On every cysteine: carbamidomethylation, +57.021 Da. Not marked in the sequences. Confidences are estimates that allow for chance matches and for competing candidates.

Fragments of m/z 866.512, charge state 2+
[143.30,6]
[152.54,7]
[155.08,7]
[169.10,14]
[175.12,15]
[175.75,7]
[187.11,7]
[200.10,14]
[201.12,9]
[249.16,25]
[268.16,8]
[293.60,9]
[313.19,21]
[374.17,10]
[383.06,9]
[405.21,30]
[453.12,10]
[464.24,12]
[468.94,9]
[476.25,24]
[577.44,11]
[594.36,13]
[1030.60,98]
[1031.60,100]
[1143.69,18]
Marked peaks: 169.10 PA internal; 175.12 y1; 200.10 QA internal; 249.16 a2; 268.16 PAV internal; 313.19 IQA internal; 405.21 b3; 476.25 b4; 594.36 PAVVNI internal; 1030.60 y9; 1143.69 y10
First choice: YIQALIPAVVNIVYR
Posterior probability: 90%
Modified residues: none; Molecular formula: C83H134N20O20; Bond coverage: 5 of 14; Species: Madurella mycetomatis; Precursor neutral mass: 1731.009 Da; Residues whose order the peaks leave open: Y1-Q3, P7-Y14

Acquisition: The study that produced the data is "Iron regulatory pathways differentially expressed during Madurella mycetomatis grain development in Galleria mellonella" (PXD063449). The sample under study is from Madurella mycetomatis. Recorded for this sample: strain: MM55; material: mycelia; treatment: iron limitation; time: 7 days; medium: iron-deplete yeast nitrogen base with glucose and glutamine, pH 6.5; extract: SDS lysate, FASP tryptic digest. Proteolytic enzyme: trypsin. Run on Q Exactive, fragmented with HCD.